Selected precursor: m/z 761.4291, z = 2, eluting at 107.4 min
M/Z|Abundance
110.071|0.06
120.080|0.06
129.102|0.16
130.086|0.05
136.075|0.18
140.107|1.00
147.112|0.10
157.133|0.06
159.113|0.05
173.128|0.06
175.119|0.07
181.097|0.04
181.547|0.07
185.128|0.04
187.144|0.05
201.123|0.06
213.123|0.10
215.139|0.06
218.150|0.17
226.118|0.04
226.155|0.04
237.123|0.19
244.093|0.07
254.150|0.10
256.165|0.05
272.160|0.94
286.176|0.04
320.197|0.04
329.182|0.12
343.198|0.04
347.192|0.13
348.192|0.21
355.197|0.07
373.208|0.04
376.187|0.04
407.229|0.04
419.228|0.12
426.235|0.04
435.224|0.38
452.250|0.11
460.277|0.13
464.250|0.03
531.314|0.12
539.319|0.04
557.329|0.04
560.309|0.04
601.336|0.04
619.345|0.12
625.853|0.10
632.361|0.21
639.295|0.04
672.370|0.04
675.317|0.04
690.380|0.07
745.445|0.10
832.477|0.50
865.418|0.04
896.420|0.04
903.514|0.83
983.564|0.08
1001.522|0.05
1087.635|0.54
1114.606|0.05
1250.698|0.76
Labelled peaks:
y1	147.112
y2	218.150
y3	347.192
y4	460.277
y5	531.314
y6	632.361
y7	745.445
y8	832.477
y9	903.514
y10	1087.635
y11	1250.698
y11 2+	625.853
b2	272.160
b3	435.224
b4	619.345
b5	690.380
y1-H2O	129.102
y1-NH3	130.086
y2-NH3	201.123
y3-H2O	329.182
b2-H2O	254.150
b4-H2O	601.336
b5-H2O	672.370
a3	407.229
internal-AL-CO	157.133
internal-AL	185.128
internal-IT-CO	187.144
internal-IT	215.139
internal-K[Propionyl]A	256.165
internal-ITA	286.176
internal-K[Propionyl]Y-CO	320.197
internal-K[Propionyl]AS	343.198
internal-K[Propionyl]Y	348.192
internal-ASIT	373.208
internal-YK[Propionyl]A	419.228
imm. Y	136.075
Leading candidate: SK[Propionyl]YK[Propionyl]ASITALEAK (90%)
PTMs: propionylation on K2 and propionylation on K4
Calculated mass: 1520.8450 Da
Mass error: -0.9 ppm
Order not fixed by the main ion series: S1-K2

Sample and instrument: Species listed for the study: Escherichia coli and Homo sapiens. Experimental condition: strain: A549; material: cells; treatment: 4% formaldehyde fixation; dose: 1 mM labeling reagent; time: 30 min labeling; medium: Ham's F-12K with 10% FBS. Proteolytic enzyme: trypsin. How were the spectra acquired? On Orbitrap Eclipse, using HCD.